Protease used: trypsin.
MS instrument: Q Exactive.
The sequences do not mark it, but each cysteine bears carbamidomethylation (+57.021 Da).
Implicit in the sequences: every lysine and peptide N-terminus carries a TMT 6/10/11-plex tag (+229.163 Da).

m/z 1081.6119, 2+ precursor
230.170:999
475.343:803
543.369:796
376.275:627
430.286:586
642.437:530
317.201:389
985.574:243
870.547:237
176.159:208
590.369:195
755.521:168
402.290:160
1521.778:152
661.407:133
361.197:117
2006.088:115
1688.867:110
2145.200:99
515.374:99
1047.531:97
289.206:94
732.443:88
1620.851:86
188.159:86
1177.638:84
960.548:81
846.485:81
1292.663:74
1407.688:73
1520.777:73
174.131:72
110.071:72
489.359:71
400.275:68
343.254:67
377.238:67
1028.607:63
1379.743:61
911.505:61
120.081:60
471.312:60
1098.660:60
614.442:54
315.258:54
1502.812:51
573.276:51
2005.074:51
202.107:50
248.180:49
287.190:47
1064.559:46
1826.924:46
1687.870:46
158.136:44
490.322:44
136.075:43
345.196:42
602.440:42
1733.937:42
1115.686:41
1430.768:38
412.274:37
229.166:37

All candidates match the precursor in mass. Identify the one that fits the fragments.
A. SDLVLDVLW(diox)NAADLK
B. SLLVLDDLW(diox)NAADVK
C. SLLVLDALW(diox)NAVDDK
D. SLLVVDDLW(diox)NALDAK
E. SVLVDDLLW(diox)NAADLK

B
Matches among the b and y ions: 3 for A, 21 for B, 10 for C, 6 for D and 3 for E.

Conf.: 90%
Ions assigned: tag ion (230.170), a1 (289.206), b1 (317.201), y1 (376.275), a2 (402.290), b2-H2O (412.274), b2 (430.286), y2 (475.343), a3 (515.374), b3 (543.369), y3 (590.369), a4 (614.442), b4 (642.437), y4 (661.407), y5 (732.443), b5 (755.521), y6 (846.485), b6 (870.547), b7 (985.574), y7-NH3 (1047.531), y7 (1064.559), b8 (1098.660), y8 (1177.638), y9 (1292.663), y10 (1407.688), b10 (1430.768), y11 (1520.777), b13 (1687.870)